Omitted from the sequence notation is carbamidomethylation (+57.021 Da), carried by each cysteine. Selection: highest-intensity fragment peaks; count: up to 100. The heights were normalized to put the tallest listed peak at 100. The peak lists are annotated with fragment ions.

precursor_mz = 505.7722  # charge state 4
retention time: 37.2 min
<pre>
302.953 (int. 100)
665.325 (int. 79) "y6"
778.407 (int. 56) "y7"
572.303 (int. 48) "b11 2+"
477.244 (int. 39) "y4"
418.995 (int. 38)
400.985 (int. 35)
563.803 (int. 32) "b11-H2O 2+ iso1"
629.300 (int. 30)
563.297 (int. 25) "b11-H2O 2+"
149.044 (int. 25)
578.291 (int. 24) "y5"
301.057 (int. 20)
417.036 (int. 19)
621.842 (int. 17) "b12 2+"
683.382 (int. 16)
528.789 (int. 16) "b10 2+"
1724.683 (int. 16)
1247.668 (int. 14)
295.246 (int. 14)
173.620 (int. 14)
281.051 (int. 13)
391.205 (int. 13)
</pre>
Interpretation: KKTTPTPSTNSVLSTSTNR
Confidence: 0.90
Modifications: none | Error: +0.0 ppm | Bonds covered: 6 of 18 | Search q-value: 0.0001 | Taxon: Homo sapiens

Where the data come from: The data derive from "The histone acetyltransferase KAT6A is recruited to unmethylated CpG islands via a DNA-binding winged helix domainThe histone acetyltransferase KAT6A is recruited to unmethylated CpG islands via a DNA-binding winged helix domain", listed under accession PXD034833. Sampled organism(s): Homo sapiens. Experimental condition: strain: HEK293; material: cells; extract: FLAG immunoprecipitation. Cleaved with trypsin. Measured on Q Exactive HF (HCD).